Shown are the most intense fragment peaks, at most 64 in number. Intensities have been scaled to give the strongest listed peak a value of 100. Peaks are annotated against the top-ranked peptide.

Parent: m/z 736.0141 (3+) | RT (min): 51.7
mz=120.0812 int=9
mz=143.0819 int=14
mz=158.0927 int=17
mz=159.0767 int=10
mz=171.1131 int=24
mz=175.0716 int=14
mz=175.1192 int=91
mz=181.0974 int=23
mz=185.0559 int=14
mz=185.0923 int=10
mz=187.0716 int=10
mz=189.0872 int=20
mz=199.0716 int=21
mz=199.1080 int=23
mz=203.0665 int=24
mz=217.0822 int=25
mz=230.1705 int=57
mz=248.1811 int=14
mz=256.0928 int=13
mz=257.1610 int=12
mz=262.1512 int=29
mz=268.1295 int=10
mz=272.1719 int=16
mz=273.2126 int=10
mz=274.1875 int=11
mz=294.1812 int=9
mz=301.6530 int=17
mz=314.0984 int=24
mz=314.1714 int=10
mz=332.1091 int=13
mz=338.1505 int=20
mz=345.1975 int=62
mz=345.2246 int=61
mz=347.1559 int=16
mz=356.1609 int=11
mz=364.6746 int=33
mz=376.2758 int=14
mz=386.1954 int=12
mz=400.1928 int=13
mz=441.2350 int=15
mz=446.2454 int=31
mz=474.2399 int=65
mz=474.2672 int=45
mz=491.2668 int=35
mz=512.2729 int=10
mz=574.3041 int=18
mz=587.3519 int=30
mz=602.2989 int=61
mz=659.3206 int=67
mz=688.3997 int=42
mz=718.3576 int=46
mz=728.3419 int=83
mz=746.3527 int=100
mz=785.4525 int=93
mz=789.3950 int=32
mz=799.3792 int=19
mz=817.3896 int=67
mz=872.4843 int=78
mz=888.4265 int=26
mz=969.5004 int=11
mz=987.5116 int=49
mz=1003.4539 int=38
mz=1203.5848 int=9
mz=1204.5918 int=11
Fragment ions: 143.0819 internal-AA; 158.0927 y1-NH3; 159.0767 internal-SA; 171.1131 internal-AV; 175.0716 internal-DS-CO; 175.1192 y1; 181.0974 internal-PT-H2O; 185.0559 internal-DS-H2O; 185.0923 internal-SP; 187.0716 internal-AD; 189.0872 internal-SE-CO; 199.0716 internal-SE-H2O; 199.1080 internal-PT; 203.0665 internal-DS; 217.0822 internal-SE; 230.1705 cleaved tag; 257.1610 y2-NH3; 274.1875 y2; 294.1812 y5++; 314.0984 internal-DSE-H2O; 314.1714 internal-IEA; 332.1091 internal-DSE; 345.1975 b1; 345.2246 y3; 441.2350 internal-PTIE; 446.2454 a2; 474.2399 b2; 474.2672 y4; 512.2729 internal-PTIEA; 574.3041 a3; 587.3519 y5; 602.2989 b3; 659.3206 b4; 688.3997 y6; 718.3576 a5; 728.3419 b5-H2O; 746.3527 b5; 785.4525 y7; 789.3950 a6; 799.3792 b6-H2O; 817.3896 b6; 872.4843 y8; 888.4265 b7; 969.5004 y9-H2O; 987.5116 y9; 1003.4539 b8; 1203.5848 y11; 1204.5918 y11 isotope
Best match: [TMT6plex]-DEQGSAADSEDSPTIEAVR, near certain
Mods: a TMT 6/10/11-plex tag on the N-terminus
Calculated mass: 2205.0236 Da
Error: -1.4 ppm
Backbone bonds with an ion: 17 of 18
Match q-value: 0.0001
Protein's organism: Mus musculus
Neutral mass: 2205.020 Da
Order not fixed by the main ion series: S9-E10

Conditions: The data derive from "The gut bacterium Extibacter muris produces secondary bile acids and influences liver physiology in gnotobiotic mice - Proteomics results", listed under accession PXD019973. Sample source (organism): Mus musculus. Experimental condition: material: liver. The protease here was trypsin. Instrument: Q Exactive HF.